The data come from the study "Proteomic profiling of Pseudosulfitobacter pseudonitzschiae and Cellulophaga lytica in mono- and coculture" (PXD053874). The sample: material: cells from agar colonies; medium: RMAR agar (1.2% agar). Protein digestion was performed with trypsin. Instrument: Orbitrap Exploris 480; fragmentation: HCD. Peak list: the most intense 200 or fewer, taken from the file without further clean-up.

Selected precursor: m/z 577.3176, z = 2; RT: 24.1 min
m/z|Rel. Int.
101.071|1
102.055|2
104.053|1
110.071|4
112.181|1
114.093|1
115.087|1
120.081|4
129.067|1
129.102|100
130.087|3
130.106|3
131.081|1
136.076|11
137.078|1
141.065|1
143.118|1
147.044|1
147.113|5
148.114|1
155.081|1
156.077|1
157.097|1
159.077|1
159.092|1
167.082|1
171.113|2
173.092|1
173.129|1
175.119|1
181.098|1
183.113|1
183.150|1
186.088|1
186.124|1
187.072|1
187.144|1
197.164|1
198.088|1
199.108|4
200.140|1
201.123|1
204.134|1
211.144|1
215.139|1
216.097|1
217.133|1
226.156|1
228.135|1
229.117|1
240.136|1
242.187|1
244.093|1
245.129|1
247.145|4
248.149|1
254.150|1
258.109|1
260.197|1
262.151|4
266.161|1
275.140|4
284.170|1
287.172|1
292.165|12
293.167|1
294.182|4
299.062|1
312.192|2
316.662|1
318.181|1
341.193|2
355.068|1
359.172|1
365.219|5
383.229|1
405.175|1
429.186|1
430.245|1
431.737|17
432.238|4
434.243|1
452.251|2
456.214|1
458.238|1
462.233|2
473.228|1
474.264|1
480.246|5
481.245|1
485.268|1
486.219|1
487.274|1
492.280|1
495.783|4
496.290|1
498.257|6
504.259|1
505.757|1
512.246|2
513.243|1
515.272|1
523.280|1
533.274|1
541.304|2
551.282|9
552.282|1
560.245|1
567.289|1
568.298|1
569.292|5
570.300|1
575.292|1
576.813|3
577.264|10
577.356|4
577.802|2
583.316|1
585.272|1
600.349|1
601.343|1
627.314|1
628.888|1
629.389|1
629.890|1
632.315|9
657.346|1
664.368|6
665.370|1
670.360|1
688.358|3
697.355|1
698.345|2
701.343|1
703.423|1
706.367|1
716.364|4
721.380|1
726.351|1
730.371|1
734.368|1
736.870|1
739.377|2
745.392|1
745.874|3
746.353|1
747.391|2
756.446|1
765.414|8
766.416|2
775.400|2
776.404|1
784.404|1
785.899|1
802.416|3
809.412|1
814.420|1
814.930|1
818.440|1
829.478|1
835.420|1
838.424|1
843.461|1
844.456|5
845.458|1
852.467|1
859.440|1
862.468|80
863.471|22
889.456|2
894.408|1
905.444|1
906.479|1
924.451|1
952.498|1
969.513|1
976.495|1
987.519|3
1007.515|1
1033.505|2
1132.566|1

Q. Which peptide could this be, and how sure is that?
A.
  YKPTIADAFK - 99%

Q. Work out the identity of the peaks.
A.
* 147.113 = y1
* 294.182 = y2
* 365.219 = y3
* 480.246 = y4
* 551.282 = y5
* 664.368 = y6
* 765.414 = y7
* 862.468 = y8
* 431.737 = y8++
* 495.783 = y9++
* 292.165 = b2
* 1007.515 = b9
* 504.259 = b9++
* 129.102 = y1-H2O
* 130.087 = y1-NH3
* 462.233 = y4-H2O
* 533.274 = y5-H2O
* 844.456 = y8-H2O
* 487.274 = y9-NH3++
* 275.140 = b2-NH3
* 159.077 = internal AD-CO
* 171.113 = internal PT-CO
* 181.098 = internal PT-H2O
* 187.072 = internal AD
* 187.144 = internal TI-CO
* 199.108 = internal PT
* 215.139 = internal TI
* 226.156 = internal KP
* 258.109 = internal ADA
* 312.192 = internal PTI
* 383.229 = internal PTIA
* 405.175 = internal ADAF
* 498.257 = internal PTIAD
* 569.292 = internal PTIADA
* 120.081 = immonium F
* 136.076 = immonium Y
* 130.106 = y1-H2O 13C
* 137.078 = immonium Y 13C
* 148.114 = y1 13C
* 293.167 = b2 13C
* 432.238 = y8++ 13C
* 481.245 = y4 13C
* 552.282 = y5 13C
* 570.300 = internal PTIADA 13C
* 665.370 = y6 13C
* 766.416 = y7 13C
* 845.458 = y8-H2O 13C
* 863.471 = y8 13C

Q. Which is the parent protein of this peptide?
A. Uncharacterized protein (Celly_2287, F0RGB6, Cellulophaga lytica), residues 44 to 53.

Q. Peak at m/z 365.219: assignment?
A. The ion observed at m/z 365.219 is y3. It represents the last 3 residues (AFK), charge 1+.